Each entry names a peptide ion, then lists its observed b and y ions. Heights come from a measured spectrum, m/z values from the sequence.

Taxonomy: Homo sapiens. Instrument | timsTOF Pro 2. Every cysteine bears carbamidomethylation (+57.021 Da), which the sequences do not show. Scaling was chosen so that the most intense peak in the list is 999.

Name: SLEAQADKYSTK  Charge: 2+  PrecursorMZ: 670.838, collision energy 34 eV
330.1660 659 b3
335.1925 420 y3
401.2031 829 b4
498.2558 431 y4
529.2617 261 b5
600.2988 307 b6
626.3508 284 y5
715.3257 272 b7
741.3777 954 y6
812.4149 159 y7
940.4734 465 y8
1006.4840 999 b9
1011.5106 840 y9
1093.5160 500 b10
1140.5531 522 y10
1194.5637 238 b11

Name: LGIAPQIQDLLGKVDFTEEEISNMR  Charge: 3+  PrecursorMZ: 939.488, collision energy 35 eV
284.1969 490 b3
355.2340 569 b4
507.2344 290 y4
580.3453 290 b6
620.3185 569 y5
723.9376 559 b14++
749.3610 410 y6
781.4510 420 b15++
827.8907 999 y14++
878.4036 100 y7
905.5091 420 b17++
940.9747 250 y16++
970.0304 430 b18++
1007.4462 100 y8
1034.5516 330 b19++
1062.5176 400 y18++
1108.4939 390 y9
1119.0596 609 y19++
1155.6150 719 b21++
1183.0889 529 y20++
1231.6152 779 y21++
1267.1338 250 y22++
1352.1865 569 y24++
1370.5892 649 y11
1597.7527 130 y13

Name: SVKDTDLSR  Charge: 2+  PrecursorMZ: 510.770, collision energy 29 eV
315.2027 233 b3
375.2350 138 y3
430.2296 136 b4
490.2620 184 y4
531.2773 113 b5
591.3097 267 y5
646.3043 106 b6
706.3366 999 y6
759.3883 79 b7
834.4316 188 y7

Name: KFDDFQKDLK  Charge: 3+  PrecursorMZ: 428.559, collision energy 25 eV
260.1969 629 y2
375.2238 395 y3
389.7265 410 y6++
391.1976 293 b3
447.2400 274 y7++
503.3188 841 y4
504.7535 209 y8++
506.2245 509 b4
512.7404 611 b8++
569.2824 293 b9++
578.2877 999 y9++
631.3774 468 y5
653.2930 318 b5
778.4457 84 y6
781.3515 278 b6
893.4727 161 y7
1008.4996 132 y8

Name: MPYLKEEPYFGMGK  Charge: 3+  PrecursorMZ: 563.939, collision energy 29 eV
204.1343 511 y2
335.1747 203 y3
392.1638 664 b3
392.1962 269 y4
400.1940 790 y7++
446.2177 417 b7++
505.2479 395 b4
539.2646 856 y5
576.2757 252 b9++
593.2841 274 y10++
633.3429 66 b5
649.8099 269 b10++
649.8261 412 y11++
678.3207 225 b11++
702.3279 653 y6
731.3578 999 y12++
762.3855 318 b6
779.8842 982 y13++
799.3807 500 y7
891.4280 280 b7
928.4233 384 y8
988.4808 165 b8
1057.4659 379 y9
1185.5609 247 y10
1298.6125 170 b10
1298.6449 198 y11

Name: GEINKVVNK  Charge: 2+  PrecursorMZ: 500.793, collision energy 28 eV
261.1557 793 y2
414.1983 793 b4
459.2926 264 y4
542.2933 696 b5
587.3875 999 y5
641.3617 607 b6
701.4304 588 y6
740.4301 940 b7
814.5145 480 y7

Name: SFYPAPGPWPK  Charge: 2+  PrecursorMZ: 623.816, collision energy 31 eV
235.1077 250 b2
244.1656 202 y2
398.1711 307 b3
430.2449 118 y3
495.2238 132 b4
527.2977 110 y4
566.2609 83 b5
584.3191 154 y5
681.3719 565 y6
720.3351 132 b7
752.4090 215 y7
849.4617 999 y8
1003.4672 30 b9
1012.5251 202 y9

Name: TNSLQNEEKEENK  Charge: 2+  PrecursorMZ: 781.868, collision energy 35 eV
261.1557 999 y2
416.2140 457 b4
658.3155 728 b6
787.3581 169 b7
905.4211 186 y7
1019.4640 491 y8
1173.5382 728 b10
1302.5808 796 b11